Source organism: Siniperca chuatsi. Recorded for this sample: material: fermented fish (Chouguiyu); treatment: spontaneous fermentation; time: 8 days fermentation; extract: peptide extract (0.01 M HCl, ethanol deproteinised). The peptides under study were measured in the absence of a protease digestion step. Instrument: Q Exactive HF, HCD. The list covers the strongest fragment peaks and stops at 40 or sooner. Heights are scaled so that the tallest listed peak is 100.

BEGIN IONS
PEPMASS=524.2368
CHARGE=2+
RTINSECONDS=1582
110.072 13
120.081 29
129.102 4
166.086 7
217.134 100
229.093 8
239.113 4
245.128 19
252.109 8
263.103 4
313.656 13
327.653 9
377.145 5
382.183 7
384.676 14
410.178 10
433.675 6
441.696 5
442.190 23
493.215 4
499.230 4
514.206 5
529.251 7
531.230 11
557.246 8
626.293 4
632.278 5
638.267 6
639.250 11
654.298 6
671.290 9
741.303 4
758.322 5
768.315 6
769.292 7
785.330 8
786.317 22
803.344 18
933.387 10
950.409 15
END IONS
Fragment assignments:
ion	m/z
y1	166.086
y4	531.230
y5	632.278
y7	803.344
y8	950.409
b2	245.128
b6	654.298
b6²⁺	327.653
b7²⁺	384.676
b8²⁺	441.696
y2-NH3	263.103
y3-NH3	377.145
y4-NH3	514.206
y7-H2O	785.330
y7-NH3	786.317
y8-NH3	933.387
b5-H2O	499.230
a2	217.134
internal NN	229.093
internal TH	239.113
internal HN	252.109
internal GNTH	410.178
imm(H)	110.072
imm(F)	120.081
ID: PFGNTHNNF, 99%
PTMs: none | Chemical formula: C47H62N14O14 | Calculated monoisotopic mass: 1046.4570 Da | Error: +2.0 ppm | Intensity explained: 73% | Protein: creatine kinase (C7ASM1) | Position in protein: 2-10 | Observed mass: 1046.459 Da | Residues the ladder does not order: G3-N4